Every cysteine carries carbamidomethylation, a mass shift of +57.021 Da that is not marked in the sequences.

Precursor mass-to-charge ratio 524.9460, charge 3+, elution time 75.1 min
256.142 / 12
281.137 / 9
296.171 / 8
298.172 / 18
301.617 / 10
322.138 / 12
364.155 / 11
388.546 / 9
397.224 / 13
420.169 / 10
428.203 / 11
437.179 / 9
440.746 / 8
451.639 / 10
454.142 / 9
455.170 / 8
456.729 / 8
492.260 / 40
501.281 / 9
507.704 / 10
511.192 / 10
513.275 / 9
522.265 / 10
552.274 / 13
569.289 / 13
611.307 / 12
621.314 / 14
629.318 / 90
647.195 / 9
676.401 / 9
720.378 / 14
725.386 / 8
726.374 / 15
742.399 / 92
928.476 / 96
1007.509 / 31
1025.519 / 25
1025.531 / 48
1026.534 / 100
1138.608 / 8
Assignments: y4 = 492.260, y5 +H = 629.318, y6 +I = 742.399, y7 +W = 928.476, y8 +P = 1025.531, y8^2 = 513.275, y9 +L = 1138.608, y5-18 = 611.307, y6-17 = 725.386, y8-18 = 1007.509, SAY internal = 322.138, LPW internal = 397.224, PWIHS internal = 621.314, PWIHSV internal = 720.378
Possible peptides:
1) ISAYLPWIHSVMR (confidence 99%)
Modified residues: none | Chemical formula: C74H113N19O17S | Precursor mass error: -7.7 ppm | Measured neutral mass: 1571.816 Da

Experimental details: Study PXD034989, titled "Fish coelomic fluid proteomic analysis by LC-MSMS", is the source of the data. Digested with trypsin. The instrument used was timsTOF Pro.